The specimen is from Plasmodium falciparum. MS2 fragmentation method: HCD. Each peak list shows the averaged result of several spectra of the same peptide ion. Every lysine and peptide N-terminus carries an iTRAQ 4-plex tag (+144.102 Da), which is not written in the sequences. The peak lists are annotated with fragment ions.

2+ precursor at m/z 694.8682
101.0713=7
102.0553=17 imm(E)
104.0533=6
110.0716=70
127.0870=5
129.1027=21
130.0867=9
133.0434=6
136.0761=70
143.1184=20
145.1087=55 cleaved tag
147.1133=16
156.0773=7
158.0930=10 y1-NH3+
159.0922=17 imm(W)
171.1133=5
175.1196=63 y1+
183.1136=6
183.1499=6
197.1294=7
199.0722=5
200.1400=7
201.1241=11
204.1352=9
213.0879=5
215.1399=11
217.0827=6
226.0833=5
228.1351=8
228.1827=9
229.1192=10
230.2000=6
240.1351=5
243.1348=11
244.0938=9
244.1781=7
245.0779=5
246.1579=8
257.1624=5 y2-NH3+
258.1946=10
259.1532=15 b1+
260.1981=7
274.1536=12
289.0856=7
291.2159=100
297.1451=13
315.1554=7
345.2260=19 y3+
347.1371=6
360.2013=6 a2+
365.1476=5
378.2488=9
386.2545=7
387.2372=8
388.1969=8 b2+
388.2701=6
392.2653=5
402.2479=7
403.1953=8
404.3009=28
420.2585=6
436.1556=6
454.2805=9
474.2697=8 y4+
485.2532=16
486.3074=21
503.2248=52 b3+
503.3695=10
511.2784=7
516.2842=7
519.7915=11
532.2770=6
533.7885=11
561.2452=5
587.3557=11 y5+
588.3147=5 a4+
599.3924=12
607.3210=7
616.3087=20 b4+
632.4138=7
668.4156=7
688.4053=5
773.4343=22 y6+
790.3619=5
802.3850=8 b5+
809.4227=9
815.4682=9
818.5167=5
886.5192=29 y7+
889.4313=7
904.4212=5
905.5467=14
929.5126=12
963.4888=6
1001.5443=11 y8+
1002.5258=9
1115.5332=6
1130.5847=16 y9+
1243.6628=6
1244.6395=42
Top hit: NEDIWLEAVR
Conf.: 0.99
Also possible: nothing close
Modified residues: only the fixed ones
Chemical formula: C59[13C]3H97N16[15N]O19
Theoretical neutral mass: 1387.7218 Da
Share of listed intensity explained: 30%
Cleavages seen: 8 of 9
Residues the ladder does not order: A8-V9